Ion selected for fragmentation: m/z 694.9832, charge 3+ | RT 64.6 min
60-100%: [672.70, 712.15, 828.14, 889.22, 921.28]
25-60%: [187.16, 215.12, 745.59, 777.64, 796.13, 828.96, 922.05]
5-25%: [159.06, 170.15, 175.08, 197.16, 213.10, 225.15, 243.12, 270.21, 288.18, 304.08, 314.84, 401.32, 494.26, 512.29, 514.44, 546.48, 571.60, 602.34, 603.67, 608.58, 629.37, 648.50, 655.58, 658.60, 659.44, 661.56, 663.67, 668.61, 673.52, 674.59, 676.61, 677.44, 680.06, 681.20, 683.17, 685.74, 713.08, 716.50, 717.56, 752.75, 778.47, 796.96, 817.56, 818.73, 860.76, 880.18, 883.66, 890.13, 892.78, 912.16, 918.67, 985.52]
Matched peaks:
175.08 y1+
304.08 y2+
546.48 y8++
603.67 y9++
668.61 y10++
712.15 y11++
777.64 y12++
828.14 y13++
892.78 y14++
921.28 y15++
243.12 b2+
225.15 b2-H2O+
512.29 b5-H2O+
215.12 a2+
Likeliest peptide: ELGETMSEDELREM[Oxidation]LER
Probability correct: 99%
Runners-up: none
Formula: C83H139N23O35S2
Monoisotopic mass: 2081.9245 Da
Precursor error: +1.6 ppm
Matched intensity: 40%
Species: Toxoplasma gondii
Precursor neutral mass: 2081.928 Da

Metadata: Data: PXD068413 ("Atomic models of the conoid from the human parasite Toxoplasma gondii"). Organism: Toxoplasma gondii. Enzymatic digestion was performed using trypsin. Recorded on Orbitrap Eclipse. Fragment masses are of low resolution, good to about 0.5 m/z.